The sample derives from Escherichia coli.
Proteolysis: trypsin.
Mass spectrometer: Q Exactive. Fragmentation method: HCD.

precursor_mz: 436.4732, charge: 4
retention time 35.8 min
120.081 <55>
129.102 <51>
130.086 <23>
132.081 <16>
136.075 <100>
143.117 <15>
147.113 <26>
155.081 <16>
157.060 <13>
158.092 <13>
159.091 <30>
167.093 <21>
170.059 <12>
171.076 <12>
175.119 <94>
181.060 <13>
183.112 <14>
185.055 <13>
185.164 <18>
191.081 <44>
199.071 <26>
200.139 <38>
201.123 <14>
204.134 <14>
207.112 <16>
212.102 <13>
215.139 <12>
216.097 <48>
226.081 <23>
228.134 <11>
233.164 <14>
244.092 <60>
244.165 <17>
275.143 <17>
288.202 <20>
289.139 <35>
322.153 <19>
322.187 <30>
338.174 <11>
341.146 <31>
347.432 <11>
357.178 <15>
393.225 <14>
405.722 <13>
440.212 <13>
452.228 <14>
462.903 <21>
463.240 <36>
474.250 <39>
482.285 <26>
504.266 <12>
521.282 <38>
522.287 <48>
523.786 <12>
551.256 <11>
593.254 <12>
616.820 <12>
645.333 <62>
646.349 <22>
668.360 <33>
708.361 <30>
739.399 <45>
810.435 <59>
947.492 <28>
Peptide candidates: {"NELPGGEVHAAWH[+57.0215]LR": 0.90}
Monoisotopic mass: 1741.8649 Da; Share of listed intensity explained: 43%; Bonds covered: 12 of 14; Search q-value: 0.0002; Taxon: Escherichia coli; Residues whose order the peaks leave open: N1-E2, G6-E7
Explained peaks: y1-NH3 at 158.092, W immonium at 159.091, y1 at 175.119, PGG internal at 212.102, a2 at 216.097, b2-H2O at 226.081, b2 at 244.092, y2 at 288.202, PGGE internal at 341.146, y12(4+) at 347.432, b3 at 357.178, y6(2+) at 405.722, PGGEV internal at 440.212, y12(3+) at 462.903, y7(2+) at 474.250, y3 at 482.285, y8(2+) at 523.786, y10(2+) at 616.820, y11(2+) at 645.333, y4 at 668.360, y5 at 739.399, y6 at 810.435, y7 at 947.492